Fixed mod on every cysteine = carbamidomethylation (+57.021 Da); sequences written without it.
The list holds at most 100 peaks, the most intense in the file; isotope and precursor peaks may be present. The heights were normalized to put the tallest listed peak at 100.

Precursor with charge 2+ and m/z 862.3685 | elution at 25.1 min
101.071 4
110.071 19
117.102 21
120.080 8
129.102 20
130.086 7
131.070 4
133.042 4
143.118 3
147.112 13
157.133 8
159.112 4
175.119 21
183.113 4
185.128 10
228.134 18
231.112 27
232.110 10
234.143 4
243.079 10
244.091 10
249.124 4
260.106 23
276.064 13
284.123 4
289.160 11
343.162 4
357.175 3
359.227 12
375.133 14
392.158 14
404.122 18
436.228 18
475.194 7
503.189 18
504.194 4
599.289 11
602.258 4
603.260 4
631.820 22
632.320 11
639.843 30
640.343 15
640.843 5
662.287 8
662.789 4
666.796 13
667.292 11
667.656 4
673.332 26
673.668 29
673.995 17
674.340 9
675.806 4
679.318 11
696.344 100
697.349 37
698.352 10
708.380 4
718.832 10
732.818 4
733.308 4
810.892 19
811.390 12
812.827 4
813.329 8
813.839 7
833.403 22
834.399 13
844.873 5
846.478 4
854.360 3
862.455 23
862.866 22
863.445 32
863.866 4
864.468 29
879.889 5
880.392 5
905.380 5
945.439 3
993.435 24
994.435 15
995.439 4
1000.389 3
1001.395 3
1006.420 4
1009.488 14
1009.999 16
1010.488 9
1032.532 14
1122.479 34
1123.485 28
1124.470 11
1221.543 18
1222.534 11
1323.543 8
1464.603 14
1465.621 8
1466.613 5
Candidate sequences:
1. VCN[Deamidated]QVECHPYFNR	high, 95%
Mods: deamidation on N3
Theoretical neutral mass: 1722.7243 Da
Neutral mass: 1722.722 Da
Annotation:
* 101.071 = immonium Q
* 110.071 = immonium H
* 120.080 = immonium F
* 133.042 = immonium C(cam)
* 175.119 = y1
* 232.110 = a2
* 260.106 = b2
* 289.160 = y2
* 343.162 = int(N[Deamidated]QV)
* 357.175 = int(QVE)
* 375.133 = b3
* 404.122 = int(CN[Deamidated]Q)
* 436.228 = y3
* 475.194 = a4
* 503.189 = b4
* 504.194 = b4 iso1
* 599.289 = y4
* 602.258 = b5
* 666.796 = y10-NH3++
* 667.292 = y10-NH3++ iso1
* 679.318 = y5-NH3
* 696.344 = y5
* 697.349 = y5 iso1
* 698.352 = y5 iso2
* 732.818 = y11++
* 812.827 = y12++
* 833.403 = y6
* 834.399 = y6 iso1
* 993.435 = y7
* 994.435 = y7 iso1
* 995.439 = y7 iso2
* 1122.479 = y8
* 1123.485 = y8 iso1
* 1221.543 = y9

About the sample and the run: Sample source (organism): Homo sapiens. Conditions of this sample: run type: fraction series; strain: MHCC97H; material: cells; health: hepatocellular carcinoma; method: Q Exactive, data-dependent LC-MS/MS. Fragmentation mode: HCD.